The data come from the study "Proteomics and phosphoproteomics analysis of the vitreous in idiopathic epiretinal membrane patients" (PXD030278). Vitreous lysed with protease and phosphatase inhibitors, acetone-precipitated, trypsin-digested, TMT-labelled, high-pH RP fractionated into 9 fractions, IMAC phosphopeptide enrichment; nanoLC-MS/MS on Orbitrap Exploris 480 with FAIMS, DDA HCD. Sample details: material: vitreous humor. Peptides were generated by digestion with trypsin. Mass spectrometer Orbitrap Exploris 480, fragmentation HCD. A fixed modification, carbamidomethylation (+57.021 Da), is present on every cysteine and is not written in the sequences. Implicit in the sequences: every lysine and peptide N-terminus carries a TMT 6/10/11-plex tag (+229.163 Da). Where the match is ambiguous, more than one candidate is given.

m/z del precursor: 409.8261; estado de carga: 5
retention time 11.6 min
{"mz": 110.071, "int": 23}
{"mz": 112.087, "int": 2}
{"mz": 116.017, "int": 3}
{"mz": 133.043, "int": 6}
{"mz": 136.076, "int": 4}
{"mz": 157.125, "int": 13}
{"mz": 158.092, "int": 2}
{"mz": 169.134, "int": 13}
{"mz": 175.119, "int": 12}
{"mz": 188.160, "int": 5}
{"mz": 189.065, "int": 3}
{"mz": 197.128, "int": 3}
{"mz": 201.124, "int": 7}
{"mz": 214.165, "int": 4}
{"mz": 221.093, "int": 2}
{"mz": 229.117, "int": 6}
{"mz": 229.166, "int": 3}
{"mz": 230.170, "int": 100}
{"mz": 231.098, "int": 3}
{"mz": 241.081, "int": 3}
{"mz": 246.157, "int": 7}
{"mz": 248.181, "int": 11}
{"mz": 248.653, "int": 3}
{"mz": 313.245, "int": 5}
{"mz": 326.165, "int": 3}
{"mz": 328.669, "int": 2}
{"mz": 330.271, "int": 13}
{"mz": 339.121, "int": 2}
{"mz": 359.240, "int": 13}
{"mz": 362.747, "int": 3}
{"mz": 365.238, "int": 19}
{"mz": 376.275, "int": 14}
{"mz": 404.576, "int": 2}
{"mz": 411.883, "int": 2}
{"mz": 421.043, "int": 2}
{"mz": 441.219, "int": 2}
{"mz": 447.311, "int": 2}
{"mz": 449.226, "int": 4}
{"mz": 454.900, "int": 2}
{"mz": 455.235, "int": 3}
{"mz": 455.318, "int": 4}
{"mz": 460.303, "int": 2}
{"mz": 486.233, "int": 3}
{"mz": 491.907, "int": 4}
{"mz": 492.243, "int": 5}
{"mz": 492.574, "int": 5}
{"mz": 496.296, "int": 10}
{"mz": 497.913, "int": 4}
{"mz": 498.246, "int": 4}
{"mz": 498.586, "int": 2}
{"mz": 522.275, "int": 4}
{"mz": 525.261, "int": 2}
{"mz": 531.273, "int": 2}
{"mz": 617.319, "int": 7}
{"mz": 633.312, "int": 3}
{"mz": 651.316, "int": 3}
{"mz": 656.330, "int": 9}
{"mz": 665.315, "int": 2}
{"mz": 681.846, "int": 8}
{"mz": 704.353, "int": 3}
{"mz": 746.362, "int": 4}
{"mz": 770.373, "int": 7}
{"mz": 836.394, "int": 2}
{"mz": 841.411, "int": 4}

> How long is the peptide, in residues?
13 residues long.

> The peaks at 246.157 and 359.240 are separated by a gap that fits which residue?
The gap is 113.083, which matches leucine or isoleucine (L/I), residue mass 113.084.

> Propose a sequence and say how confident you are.
KPVEEYANCHLAR (confidence 0.99)

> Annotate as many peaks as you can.
110.07 -> H immonium, 112.09 -> R-NH3 immonium, 133.04 -> C(cam) immonium, 136.08 -> Y immonium, 158.09 -> y1-NH3, 175.12 -> y1, 230.17 -> intact tag, 246.16 -> y2, 248.65 -> y4²⁺, 328.67 -> y5²⁺, 359.24 -> y3, 496.30 -> y4, 656.33 -> y5, 770.37 -> y6, 841.41 -> y7

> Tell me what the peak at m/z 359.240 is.
The identity of the m/z 359.240 peak is y3: the last 3 residues (LAR), charge 1+.

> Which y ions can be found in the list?
y1, y2, y3, y4, y5, y6 and y7.

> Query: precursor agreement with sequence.
Calculated m/z: 409.8259; error: +0.6 ppm.